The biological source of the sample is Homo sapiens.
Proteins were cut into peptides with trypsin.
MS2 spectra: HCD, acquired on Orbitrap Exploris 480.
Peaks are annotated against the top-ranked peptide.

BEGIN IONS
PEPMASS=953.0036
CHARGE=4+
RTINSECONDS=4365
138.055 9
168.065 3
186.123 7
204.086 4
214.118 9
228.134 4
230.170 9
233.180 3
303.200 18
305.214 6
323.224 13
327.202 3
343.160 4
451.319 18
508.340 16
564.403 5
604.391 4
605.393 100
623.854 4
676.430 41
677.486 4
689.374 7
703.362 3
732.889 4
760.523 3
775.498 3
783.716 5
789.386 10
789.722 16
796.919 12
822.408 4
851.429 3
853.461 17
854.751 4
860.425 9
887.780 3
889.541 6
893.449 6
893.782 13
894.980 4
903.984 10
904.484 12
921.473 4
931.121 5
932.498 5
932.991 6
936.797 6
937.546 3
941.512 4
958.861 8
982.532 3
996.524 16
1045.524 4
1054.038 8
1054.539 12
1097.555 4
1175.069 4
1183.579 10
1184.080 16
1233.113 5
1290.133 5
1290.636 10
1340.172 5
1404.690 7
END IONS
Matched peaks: {"y1": 451.319, "y2": 508.340, "y3": 605.393, "y3^2+": 303.200, "y4": 676.430, "y5": 775.498, "y6": 889.541, "b5^2+": 623.854, "b6^2+": 689.374, "b7^2+": 732.889, "b8^2+": 796.919, "b9^2+": 853.461, "b10^2+": 903.984, "b11^2+": 932.498, "b12^2+": 996.524, "b13^2+": 1054.038, "b14^2+": 1097.555, "b16^2+": 1183.579, "b16^3+": 789.386, "b17^2+": 1233.113, "b17^3+": 822.408, "b18^2+": 1290.133, "b18^3+": 860.425, "b19^3+": 893.449, "b10-H2O^2+": 894.980, "b13-NH3^2+": 1045.524, "b16-NH3^2+": 1175.069, "internal VN-CO": 186.123, "internal VN": 214.118, "internal IN": 228.134, "internal INV": 327.202, "internal NVE": 343.160, "tag ion": 305.214, "b16^3+ M+1": 789.722, "b19^3+ M+1": 893.782, "b10^2+ M+1": 904.484, "b13^2+ M+1": 1054.539, "b16^2+ M+1": 1184.080, "b18^2+ M+1": 1290.636}
Possible identities:
1. [TMTpro]-NHK[TMTpro]EEMSQLTGQN[Deamidated]SGDVNVEINVAPGK[TMTpro], high
Elemental formula: C143[13C]21H269N39[15N]6O55S
Intensity explained: 78%
Backbone bonds with an ion: 20 of 26
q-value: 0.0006